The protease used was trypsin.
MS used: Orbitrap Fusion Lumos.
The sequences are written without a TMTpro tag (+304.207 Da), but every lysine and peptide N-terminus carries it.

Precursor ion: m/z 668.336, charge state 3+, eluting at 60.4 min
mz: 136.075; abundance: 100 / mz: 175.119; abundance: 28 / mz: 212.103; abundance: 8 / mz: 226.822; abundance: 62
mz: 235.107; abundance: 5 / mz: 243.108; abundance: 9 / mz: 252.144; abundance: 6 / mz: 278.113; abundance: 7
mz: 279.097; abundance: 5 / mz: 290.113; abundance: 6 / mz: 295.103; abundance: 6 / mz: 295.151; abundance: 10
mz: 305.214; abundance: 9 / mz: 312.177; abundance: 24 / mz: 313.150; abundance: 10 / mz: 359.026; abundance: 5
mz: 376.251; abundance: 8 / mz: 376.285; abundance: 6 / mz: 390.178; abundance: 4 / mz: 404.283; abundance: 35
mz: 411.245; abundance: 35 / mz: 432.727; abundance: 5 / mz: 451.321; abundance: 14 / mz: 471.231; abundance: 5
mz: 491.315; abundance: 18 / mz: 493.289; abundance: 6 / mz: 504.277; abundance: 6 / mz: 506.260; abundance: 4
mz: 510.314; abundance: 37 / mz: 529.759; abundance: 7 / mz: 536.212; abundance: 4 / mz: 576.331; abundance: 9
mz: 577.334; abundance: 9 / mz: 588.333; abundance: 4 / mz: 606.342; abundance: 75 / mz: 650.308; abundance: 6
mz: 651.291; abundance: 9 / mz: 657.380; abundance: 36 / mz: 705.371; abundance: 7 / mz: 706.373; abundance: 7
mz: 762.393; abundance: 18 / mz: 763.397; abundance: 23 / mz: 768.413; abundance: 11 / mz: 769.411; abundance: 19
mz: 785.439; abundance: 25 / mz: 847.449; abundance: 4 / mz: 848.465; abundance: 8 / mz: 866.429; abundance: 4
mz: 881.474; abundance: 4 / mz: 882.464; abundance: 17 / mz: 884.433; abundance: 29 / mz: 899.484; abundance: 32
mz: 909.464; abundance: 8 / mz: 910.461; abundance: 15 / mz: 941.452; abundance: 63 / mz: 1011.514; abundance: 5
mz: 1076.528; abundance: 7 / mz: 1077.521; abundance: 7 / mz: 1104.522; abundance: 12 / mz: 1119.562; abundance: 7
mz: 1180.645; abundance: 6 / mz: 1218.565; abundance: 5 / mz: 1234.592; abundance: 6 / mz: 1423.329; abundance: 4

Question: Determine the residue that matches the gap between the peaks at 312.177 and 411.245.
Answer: With a residue mass of 99.068, valine (V) matches the gap of 99.068.

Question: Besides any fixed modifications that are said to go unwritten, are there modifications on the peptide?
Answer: Modifications to report: none.

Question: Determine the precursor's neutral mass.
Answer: Computed: 2001.986 Da. Method: (m/z − 1.00728) × 3.

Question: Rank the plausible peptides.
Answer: VSDYDGYNQFVVHR (0.99)

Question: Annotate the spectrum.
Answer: 175.119 (y1); 312.177 (y2); 411.245 (y3); 510.314 (y4); 657.380 (y5); 785.439 (y6); 899.484 (y7); 1119.562 (y9); 1234.592 (y10); 404.283 (b1); 491.315 (b2); 606.342 (b3); 769.411 (b4); 884.433 (b5); 941.452 (b6); 1104.522 (b7); 1218.565 (b8); 295.151 (y2-NH3); 493.289 (y4-NH3); 768.413 (y6-NH3); 882.464 (y7-NH3); 588.333 (b3-H2O); 866.429 (b5-H2O); 376.285 (a1); 1076.528 (a7); 243.108 (int NQ); 278.113 (int YN); 279.097 (int DY); 390.178 (int NQF); 136.075 (immonium Y); 305.214 (tag ion); 1077.521 (a7 isotope)

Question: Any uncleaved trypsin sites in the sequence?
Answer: Zero missed sites.